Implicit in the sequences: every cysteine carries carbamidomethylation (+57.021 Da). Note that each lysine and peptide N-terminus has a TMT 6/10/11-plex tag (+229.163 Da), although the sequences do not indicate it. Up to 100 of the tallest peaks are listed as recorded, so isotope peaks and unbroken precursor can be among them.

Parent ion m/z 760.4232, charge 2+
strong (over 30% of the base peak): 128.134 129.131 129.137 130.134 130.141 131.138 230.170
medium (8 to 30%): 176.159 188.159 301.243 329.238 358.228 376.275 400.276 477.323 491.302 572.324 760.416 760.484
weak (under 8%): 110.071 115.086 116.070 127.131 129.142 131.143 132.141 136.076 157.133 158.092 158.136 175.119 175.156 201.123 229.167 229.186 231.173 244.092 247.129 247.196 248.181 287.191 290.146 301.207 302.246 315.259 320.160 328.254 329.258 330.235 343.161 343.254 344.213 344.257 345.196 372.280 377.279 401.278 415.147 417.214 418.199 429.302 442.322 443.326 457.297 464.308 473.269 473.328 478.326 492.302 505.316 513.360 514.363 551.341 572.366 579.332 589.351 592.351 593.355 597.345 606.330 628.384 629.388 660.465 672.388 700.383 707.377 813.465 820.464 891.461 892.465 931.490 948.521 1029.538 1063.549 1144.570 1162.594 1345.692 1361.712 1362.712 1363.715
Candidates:
1. QVDQLTN[Deamidated]DK [99%]
Formula: C59[13C]8H112N14[15N]2O23
Calculated monoisotopic mass: 1518.8295 Da
Precursor mass error: +1.5 ppm
Intensity explained: 71%
Bonds covered: 8 of 8
Order not shown by the fragments: none
Fragment assignments:
ion	m/z
y1	376.275
y2	491.302
y3	606.330
y4	707.377
y5	820.464
y6	948.521
y7	1063.549
b1	358.228
b2	457.297
b3	572.324
b4	700.383
b5	813.465
b7	1029.538
b8	1144.570
y6-NH3	931.490
a1	330.235
a2	429.302
a4	672.388
internal-VDQ	343.161
intact tag	230.170
tag reporter	127.131
tag reporter	128.134
tag reporter	129.131
tag reporter	129.137
tag reporter	129.142
tag reporter	130.134
tag reporter	130.141
tag reporter	131.138
tag reporter	131.143
tag reporter isotope	132.141
intact tag isotope	231.173
y1 isotope	377.279

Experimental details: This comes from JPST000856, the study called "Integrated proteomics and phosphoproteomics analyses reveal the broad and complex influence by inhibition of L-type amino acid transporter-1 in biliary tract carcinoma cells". Sample organism: Homo sapiens. Proteins were proteolysed with trypsin. The peptides were measured on Q Exactive.